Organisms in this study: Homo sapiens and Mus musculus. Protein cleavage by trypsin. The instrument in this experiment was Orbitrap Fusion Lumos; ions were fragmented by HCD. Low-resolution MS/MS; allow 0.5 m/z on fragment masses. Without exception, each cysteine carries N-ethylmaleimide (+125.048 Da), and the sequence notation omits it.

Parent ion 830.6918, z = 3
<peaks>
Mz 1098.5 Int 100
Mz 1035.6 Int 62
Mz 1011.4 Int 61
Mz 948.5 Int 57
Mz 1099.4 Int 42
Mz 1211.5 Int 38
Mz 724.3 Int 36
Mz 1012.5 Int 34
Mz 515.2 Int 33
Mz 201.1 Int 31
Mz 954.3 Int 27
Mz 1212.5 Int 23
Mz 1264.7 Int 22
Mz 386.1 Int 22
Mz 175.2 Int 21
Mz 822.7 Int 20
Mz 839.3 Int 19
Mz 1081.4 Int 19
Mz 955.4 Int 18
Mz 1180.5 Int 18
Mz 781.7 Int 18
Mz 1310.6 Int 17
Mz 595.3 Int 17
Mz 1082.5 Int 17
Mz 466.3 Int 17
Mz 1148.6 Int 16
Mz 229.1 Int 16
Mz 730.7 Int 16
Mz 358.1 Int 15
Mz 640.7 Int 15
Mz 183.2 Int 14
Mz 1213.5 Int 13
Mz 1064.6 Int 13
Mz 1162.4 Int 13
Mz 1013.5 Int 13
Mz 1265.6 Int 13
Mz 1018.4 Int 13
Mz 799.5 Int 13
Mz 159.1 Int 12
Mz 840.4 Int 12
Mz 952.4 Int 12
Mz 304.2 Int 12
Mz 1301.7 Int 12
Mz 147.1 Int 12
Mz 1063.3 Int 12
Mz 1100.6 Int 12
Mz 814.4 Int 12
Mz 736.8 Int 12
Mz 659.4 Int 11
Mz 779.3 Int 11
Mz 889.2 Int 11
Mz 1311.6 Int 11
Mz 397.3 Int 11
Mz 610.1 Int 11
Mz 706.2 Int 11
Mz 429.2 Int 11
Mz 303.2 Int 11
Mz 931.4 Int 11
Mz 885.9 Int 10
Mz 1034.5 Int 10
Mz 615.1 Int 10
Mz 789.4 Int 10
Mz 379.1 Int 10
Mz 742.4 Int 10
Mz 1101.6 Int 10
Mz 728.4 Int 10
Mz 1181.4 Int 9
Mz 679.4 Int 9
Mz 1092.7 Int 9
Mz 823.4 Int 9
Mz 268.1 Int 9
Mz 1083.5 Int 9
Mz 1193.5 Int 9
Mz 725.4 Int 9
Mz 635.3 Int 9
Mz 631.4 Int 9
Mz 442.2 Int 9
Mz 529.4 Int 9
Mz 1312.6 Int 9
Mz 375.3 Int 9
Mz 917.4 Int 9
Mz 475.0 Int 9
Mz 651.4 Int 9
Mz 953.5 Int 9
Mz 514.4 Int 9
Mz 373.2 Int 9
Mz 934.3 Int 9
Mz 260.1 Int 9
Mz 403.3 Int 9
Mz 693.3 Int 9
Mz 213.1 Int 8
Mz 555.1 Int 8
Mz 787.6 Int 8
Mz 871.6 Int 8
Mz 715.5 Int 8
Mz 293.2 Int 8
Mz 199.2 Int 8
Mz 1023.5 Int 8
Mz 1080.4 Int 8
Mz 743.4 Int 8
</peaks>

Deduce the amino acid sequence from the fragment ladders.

The precursor is at m/z 830.6918, its charge is 3+, and its neutral mass is 2489.054 Da.

For the y series, read from the C-terminus and start from water plus a proton (19.018):
y1 175.2: +156.2 = R
y2 303.2: +128.0 = K/Q
y3 466.3: +163.1 = Y
y4 595.3: +129.0 = E
y5 724.3: +129.0 = E
y6 839.3: +115.0 = D
y7 954.3: +115.0 = D
y8 1011.4: +57.1 = G
y9 1098.5: +87.1 = S
y10 1211.5: +113.0 = L/I
y11 1310.6: +99.1 = V
The gap from the last y ion to the whole peptide (MH+) is 1179.5, which corresponds to a gap, left open

Reading the b ions from the N-terminus, with a proton (1.007) as the start:
b(n) 229.1: +228.1 = a gap, left open
b(n) 952.4: +723.3 = a gap, left open
b(n) 1081.4: +129.0 = E
b(n) 1180.5: +99.1 = V

Result: (228.1 Da)(723.3 Da)EVVLSGDDEEY(K/Q)R, incomplete where a mass is shown. L is written for L/I.

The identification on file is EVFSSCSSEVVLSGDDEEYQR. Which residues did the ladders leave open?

228.1: EV, 228.111 by calculation
723.3: FSSC(nem)SS, 723.253 by calculation
The whole peptide comes to 2489.054 Da, against 2489.054 measured.

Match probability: 0.99
Peak annotations: 175.2 (y1 +R); 303.2 (y2 +Q); 466.3 (y3 +Y); 595.3 (y4 +E); 724.3 (y5 +E); 839.3 (y6 +D); 954.3 (y7 +D); 1011.4 (y8 +G); 1098.5 (y9 +S); 1211.5 (y10 +L); 1310.6 (y11 +V); 229.1 (b2 +EV); 952.4 (b8); 1081.4 (b9 +E); 1180.5 (b10 +V); 948.5 (b17++); 1080.4 (y9-H2O); 358.1 (b3-H2O); 934.3 (b8-H2O); 201.1 (a2); 725.4 (y5 M+1); 840.4 (y6 M+1); 953.5 (b8 M+1); 955.4 (y7 M+1); 1012.5 (y8 M+1); 1099.4 (y9 M+1); 1181.4 (b10 M+1); 1212.5 (y10 M+1); 1311.6 (y11 M+1)